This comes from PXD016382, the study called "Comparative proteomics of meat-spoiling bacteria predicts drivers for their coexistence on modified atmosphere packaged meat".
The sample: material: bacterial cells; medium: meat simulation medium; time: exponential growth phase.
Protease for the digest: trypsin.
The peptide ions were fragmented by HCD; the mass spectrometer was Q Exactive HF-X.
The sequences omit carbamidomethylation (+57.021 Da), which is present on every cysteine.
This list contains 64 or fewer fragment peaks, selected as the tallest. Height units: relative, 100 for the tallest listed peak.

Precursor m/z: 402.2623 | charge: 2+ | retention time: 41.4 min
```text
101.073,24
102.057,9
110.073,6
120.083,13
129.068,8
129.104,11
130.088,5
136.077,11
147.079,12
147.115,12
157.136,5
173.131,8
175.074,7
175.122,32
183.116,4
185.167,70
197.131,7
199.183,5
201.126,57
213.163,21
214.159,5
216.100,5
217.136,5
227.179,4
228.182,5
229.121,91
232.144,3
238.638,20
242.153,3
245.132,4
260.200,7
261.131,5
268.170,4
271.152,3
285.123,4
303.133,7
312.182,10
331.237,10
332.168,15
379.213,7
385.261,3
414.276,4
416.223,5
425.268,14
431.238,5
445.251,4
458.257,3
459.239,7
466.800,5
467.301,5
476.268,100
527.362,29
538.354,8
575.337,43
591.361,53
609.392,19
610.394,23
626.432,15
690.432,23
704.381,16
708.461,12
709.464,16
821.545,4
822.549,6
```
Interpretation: IVLM[+15.9949]AIK (strong)
Modifications: oxidation on M4
Elemental formula: C37H70N8O9S
Monoisotopic mass: 802.4986 Da
Precursor error: +14.2 ppm
Bond coverage: 5 of 6
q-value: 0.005
Precursor neutral mass: 802.510 Da
Order not shown by the fragments: L3-M4
Identified fragments:
147.12,y1
260.20,y2
331.24,y3
591.36,y5
690.43,y6
213.16,b2
129.10,y1-H2O
130.09,y1-NH3
414.28,y4-CH4SO
527.36,y5-CH4SO
626.43,y6-CH4SO
185.17,a2
332.17,int. LM[+15.9949]A
431.24,int. VLM[+15.9949]A
445.25,int. LM[+15.9949]AI